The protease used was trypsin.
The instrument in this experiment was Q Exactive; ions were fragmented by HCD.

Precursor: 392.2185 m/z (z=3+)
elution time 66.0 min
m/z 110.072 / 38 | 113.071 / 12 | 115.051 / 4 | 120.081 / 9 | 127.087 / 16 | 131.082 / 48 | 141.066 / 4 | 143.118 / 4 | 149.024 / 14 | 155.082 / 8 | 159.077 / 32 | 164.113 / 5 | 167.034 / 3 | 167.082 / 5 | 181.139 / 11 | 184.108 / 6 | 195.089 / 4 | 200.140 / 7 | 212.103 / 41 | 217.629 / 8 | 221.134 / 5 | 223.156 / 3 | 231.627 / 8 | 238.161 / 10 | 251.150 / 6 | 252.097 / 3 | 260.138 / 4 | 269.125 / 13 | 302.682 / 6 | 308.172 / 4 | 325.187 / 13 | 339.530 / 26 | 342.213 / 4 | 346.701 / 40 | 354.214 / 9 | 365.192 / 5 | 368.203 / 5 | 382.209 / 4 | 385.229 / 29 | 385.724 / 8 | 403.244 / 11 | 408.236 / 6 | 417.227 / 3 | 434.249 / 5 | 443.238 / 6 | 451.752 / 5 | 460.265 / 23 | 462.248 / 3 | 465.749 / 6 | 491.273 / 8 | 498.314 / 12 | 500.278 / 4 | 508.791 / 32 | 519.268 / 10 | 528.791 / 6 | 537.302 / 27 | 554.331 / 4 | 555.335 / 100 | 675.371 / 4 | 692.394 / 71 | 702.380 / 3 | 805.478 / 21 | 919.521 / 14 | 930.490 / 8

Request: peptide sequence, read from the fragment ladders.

For the precursor at m/z 392.2185 in charge state 3+, the neutral mass is 1173.634 Da.

Take water plus a proton (19.018) as the start and read the y series from the C-terminus:
y1 181.139: +162.121 = R(+6.02)
y2 238.161: +57.022 = G
y3 385.229: +147.068 = F
y4 498.314: +113.085 = L/I
y5 555.335: +57.021 = G
y6 692.394: +137.059 = H
y7 805.478: +113.084 = L/I
y8 919.521: +114.043 = N
Intact peptide (MH+) less the final y ion: 255.12 = a gap of unknown composition

Reading, N- to C-terminus: [gap 255.12]NLHGLFGR[+6.0201] (unresolved stretches are given as masses). Any L could be I.

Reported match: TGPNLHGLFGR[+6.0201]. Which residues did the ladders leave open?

255.12: TGP, 255.122 by calculation
Calculated mass 1173.635 Da; observed 1173.634 Da.

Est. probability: 99%
Identified fragments: 181.139 (y1 +R[+6.0201]); 238.161 (y2 +G); 385.229 (y3 +F); 498.314 (y4 +L); 555.335 (y5 +G); 692.394 (y6 +H); 346.701 (y6^2+); 805.478 (y7 +L); 403.244 (y7^2+); 919.521 (y8 +N); 460.265 (y8^2+); 508.791 (y9^2+ +P); 339.530 (y9^3+); 537.302 (y10^2+ +G); 159.077 (b2 +TG); 164.113 (y1-NH3); 221.134 (y2-NH3); 368.203 (y3-NH3); 675.371 (y6-NH3); 451.752 (y8-NH3^2+); 500.278 (y9-NH3^2+); 528.791 (y10-NH3^2+); 141.066 (b2-H2O); 131.082 (a2); 127.087 (internal GP-CO); 155.082 (internal GP); 184.108 (internal PN-CO); 195.089 (internal HG); 212.103 (internal PN); 223.156 (internal LH-CO); 251.150 (internal LH); 269.125 (internal GPN); 308.172 (internal LHG); 325.187 (internal PNL); 365.192 (internal NLH); 382.209 (internal GPNL); 462.248 (internal PNLH); 519.268 (internal PNLHG); 110.072 (Imm-H); 120.081 (Imm-F)